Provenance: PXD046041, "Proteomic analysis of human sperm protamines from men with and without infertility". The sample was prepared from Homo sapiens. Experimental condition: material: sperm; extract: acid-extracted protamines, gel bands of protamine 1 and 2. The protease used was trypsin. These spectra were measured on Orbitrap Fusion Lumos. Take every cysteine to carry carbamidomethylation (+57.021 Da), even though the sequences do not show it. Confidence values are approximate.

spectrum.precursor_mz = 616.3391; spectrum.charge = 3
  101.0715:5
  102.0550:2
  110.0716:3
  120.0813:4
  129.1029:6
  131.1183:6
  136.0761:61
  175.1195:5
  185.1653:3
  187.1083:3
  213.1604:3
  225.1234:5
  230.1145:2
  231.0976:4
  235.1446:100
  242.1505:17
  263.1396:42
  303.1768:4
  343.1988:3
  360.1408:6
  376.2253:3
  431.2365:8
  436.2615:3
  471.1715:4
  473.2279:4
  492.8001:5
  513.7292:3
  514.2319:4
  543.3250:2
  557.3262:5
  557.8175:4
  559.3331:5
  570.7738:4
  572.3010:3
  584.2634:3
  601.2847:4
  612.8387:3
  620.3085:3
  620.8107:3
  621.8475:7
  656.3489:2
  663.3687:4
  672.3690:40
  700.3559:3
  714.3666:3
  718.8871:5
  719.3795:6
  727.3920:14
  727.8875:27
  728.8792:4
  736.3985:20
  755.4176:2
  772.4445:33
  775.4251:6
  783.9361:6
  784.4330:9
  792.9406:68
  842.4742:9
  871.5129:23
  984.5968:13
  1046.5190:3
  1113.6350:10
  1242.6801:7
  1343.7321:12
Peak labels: 101.0715 -> Imm-Q; 102.0550 -> Imm-E; 136.0761 -> Imm-Y; 175.1195 -> y1; 185.1653 -> int VL-CO; 213.1604 -> int VL; 230.1145 -> int QT; 231.0976 -> int TE; 235.1446 -> a2; 242.1505 -> int LQ; 263.1396 -> b2; 303.1768 -> y2; 343.1988 -> int LQT; 360.1408 -> int TEE; 376.2253 -> b3; 431.2365 -> y3; 436.2615 -> y7^2; 473.2279 -> int TEEL; 492.8001 -> y8^2; 557.3262 -> y9^2; 559.3331 -> y4; 612.8387 -> y10-H2O^2; 621.8475 -> y10^2; 656.3489 -> y5-NH3; 663.3687 -> y11-H2O^2; 672.3690 -> y11^2; 727.3920 -> y12-H2O^2; 727.8875 -> y12-NH3^2; 736.3985 -> y12^2; 755.4176 -> y6-NH3; 772.4445 -> y6; 783.9361 -> y13-H2O^2; 784.4330 -> y13-NH3^2; 792.9406 -> y13^2; 842.4742 -> y14^2; 871.5129 -> y7; 984.5968 -> y8; 1113.6350 -> y9; 1242.6801 -> y10; 1343.7321 -> y11
Suggested sequence: YVLQTEELVVNKQQR [high]
Modifications: none | Chemical formula: C81H135N23O26 | Mass error: +0.3 ppm | Intensity explained: 86% | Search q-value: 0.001 | Protein: Semenogelin-2 (SEMG2, Q02383) | Protein's organism: Homo sapiens | Termini: one end was not made by the enzyme